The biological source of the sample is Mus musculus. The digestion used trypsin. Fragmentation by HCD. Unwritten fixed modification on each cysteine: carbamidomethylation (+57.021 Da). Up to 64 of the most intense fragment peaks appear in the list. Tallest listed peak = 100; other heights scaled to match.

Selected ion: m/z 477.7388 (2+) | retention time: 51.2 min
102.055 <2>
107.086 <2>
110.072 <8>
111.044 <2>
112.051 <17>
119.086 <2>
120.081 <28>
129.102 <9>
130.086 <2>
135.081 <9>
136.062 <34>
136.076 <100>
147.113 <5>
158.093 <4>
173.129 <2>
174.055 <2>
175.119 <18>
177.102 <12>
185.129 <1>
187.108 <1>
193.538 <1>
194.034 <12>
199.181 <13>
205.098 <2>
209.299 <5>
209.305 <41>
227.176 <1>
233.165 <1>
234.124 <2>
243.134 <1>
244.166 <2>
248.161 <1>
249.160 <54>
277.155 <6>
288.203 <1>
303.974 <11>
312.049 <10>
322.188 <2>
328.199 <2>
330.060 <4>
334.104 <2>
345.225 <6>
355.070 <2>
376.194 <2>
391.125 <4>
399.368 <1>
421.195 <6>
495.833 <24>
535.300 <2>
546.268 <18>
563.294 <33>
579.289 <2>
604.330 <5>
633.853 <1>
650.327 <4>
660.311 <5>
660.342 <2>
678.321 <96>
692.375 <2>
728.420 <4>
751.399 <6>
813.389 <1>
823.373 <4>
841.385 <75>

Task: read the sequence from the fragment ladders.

From precursor m/z 477.7388 and charge 2+, the neutral mass comes to 953.463 Da.

Start at 19.018 (water plus a proton) and follow the y series from the C-terminus:
y1 175.119: +156.101 = R
y2 288.203: +113.084 = L/I
y3 345.225: +57.022 = G
y 563.294: +218.069 = a gap that fits A + M(+15.99), or M + S (order open)
y 678.321: +115.027 = D
y 841.385: +163.064 = Y
MH+ minus the last y ion: 113.09 = L/I

Result: LYD[gap 218.069]GLR, incomplete where a mass is shown. Each L may be isoleucine.

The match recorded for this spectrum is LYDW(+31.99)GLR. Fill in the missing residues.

218.069 = W(+31.99) (calculated 218.069)
The whole peptide comes to 953.461 Da, against 953.463 measured.

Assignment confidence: fairly high, 90%
Labelled peaks: y1 175.12 | y2 288.20 | y3 345.23 | y4 563.29 | y5 678.32 | y6 841.39 | y6(2+) 421.20 | b2 277.16 | y1-17 158.09 | y3-17 328.20 | y4-17 546.27 | y5-18 660.31 | y6-18 823.37 | a2 249.16 | int. DW(+31.99) 334.10 | int. DW(+31.99)G 391.13 | imm Y 136.08